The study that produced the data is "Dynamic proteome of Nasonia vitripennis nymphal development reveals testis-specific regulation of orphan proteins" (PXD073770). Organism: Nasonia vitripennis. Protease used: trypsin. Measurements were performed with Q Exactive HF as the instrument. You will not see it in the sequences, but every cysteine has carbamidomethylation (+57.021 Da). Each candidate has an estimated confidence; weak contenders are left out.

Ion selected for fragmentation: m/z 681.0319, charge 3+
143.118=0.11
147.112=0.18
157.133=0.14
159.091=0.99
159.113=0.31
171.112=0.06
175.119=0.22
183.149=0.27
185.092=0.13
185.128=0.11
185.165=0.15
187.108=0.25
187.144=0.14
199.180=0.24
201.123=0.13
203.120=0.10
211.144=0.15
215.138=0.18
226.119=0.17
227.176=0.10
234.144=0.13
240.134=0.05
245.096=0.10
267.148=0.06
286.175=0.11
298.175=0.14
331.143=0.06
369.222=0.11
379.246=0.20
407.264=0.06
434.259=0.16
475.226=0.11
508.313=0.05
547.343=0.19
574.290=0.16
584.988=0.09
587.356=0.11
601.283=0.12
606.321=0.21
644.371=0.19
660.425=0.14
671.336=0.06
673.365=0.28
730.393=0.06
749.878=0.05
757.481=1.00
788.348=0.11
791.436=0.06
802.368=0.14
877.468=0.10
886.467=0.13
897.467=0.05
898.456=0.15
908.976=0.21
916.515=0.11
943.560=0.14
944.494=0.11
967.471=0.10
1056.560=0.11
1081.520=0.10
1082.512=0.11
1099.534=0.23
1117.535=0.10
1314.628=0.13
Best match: QTIVNMANLGLNVVVEGNR, 90%
Molecular formula: C86H149N27O28S; Bond coverage: 6 of 18; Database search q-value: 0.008; Protein: Protein ROP (100119538, A0A7M7LJ98); Location: 439-457; Measured neutral mass: 2040.074 Da
Ion assignments:
- 673.37: y6
- 175.12: y1
- 574.29: y5
- 886.47: y8
- 475.23: y4
- 1056.56: y10